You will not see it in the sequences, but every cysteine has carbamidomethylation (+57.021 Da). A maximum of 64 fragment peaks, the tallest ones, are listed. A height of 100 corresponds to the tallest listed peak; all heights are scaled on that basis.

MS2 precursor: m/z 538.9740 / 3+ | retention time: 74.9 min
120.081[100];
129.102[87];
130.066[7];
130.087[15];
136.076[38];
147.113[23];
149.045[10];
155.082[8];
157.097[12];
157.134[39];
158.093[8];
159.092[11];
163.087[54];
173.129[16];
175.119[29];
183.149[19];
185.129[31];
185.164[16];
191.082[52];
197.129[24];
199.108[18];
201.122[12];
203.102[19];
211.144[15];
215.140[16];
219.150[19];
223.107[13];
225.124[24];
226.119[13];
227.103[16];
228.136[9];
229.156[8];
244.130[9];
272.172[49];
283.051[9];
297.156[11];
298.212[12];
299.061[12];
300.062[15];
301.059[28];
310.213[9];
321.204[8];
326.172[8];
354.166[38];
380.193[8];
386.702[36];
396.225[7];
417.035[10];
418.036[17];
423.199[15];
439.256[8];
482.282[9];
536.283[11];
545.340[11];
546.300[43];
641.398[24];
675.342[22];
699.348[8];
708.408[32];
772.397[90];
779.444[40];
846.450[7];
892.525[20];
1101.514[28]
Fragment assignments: y_1 = 147.113; y_3^2 = 173.129; y_6 = 641.398; y_6^2 = 321.204; b_1 = 157.097; b_3 = 423.199; b_4 = 536.283; b_5 = 699.348; y_1-NH3 = 130.087; y_2-NH3 = 229.156; a_1 = 129.102; internal-PAQ = 297.156; internal-EHI = 380.193; internal-PAQV = 396.225; imm F = 120.081; imm Y = 136.076
Best hit: (carb)-LEHIYFKPAQVVK
Probability correct: 0.60
Other contenders: none of these [0.40]
Neutral mass: 1613.900 Da

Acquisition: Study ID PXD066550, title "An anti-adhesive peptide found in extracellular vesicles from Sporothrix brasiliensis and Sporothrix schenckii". Organism(s): Sporothrix sp. Enzymatic digestion was performed using trypsin. MS instrument: Orbitrap Exploris 480 | fragmentation: HCD.